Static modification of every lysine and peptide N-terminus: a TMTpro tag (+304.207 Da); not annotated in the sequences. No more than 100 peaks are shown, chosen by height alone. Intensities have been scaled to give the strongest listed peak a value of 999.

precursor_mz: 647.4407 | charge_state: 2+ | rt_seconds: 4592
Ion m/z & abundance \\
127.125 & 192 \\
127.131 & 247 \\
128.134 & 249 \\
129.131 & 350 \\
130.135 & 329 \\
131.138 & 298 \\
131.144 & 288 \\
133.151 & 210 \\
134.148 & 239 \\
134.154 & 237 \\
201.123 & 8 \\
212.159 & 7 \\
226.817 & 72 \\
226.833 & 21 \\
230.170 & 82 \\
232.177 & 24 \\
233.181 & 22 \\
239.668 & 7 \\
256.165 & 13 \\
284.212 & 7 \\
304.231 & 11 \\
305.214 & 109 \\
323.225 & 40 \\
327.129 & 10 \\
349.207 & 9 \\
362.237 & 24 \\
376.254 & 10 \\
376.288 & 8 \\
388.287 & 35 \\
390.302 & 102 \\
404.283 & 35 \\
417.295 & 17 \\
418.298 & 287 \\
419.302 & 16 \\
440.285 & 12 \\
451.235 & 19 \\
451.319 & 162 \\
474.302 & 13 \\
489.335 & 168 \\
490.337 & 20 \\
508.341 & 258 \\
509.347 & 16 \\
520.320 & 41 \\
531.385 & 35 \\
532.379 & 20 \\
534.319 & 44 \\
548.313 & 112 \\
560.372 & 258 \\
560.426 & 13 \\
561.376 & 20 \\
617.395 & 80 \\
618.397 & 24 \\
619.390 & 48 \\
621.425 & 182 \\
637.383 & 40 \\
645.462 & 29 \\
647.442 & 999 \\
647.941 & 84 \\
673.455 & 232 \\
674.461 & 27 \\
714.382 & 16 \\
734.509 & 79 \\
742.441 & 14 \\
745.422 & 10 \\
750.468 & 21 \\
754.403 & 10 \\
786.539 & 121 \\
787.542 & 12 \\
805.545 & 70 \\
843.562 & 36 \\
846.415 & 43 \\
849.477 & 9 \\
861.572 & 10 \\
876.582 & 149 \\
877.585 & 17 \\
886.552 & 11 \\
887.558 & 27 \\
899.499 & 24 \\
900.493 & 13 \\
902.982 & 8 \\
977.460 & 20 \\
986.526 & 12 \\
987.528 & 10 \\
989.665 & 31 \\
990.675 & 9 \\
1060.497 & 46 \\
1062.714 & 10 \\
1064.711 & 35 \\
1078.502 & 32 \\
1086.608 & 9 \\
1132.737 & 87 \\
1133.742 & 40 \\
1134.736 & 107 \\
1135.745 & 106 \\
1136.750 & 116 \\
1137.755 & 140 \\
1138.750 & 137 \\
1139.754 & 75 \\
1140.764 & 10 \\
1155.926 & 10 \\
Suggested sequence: LAALIGK
ID confidence: 60%
Other candidates: IAAIIGK (35%)
Fragment matches for the leading candidate: p 2+ 647.442, tag reporter 129.131, tag reporter 130.135, tag reporter 131.138, tag reporter 131.144, b1 418.298, b3 560.372, y2 508.341, tag reporter 128.134, tag reporter 127.131, tag reporter 134.148, tag reporter 134.154, b4 673.455, tag reporter 133.151, tag reporter 127.125, y3 621.425, b2 489.335, y1 451.319, y6 876.582, b5 786.539, whole tag 305.214, a1 390.302, p 2+ M+1 647.941, y4 734.509, y5 805.545, b6 843.562, a4 645.462, b4 M+1 674.461, a3 532.379, b3 M+1 561.376, b2 M+1 490.337, y6 M+1 877.585, b1 M+1 419.302, y2 M+1 509.347, int. AAL 256.165, b5 M+1 787.542

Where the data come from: Source species: Bdellovibrio bacteriovorus HD100. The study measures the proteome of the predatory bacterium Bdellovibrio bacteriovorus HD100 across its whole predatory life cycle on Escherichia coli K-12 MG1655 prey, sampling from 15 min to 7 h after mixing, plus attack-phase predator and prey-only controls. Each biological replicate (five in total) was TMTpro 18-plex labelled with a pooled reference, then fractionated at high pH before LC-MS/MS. Experimental condition: strain: HD100 and K-12 MG1655; material: cell pellet; genotype: wild type; medium: Ca/HEPES buffer. Cleaved with trypsin. Acquisition instrument: Orbitrap Fusion Lumos.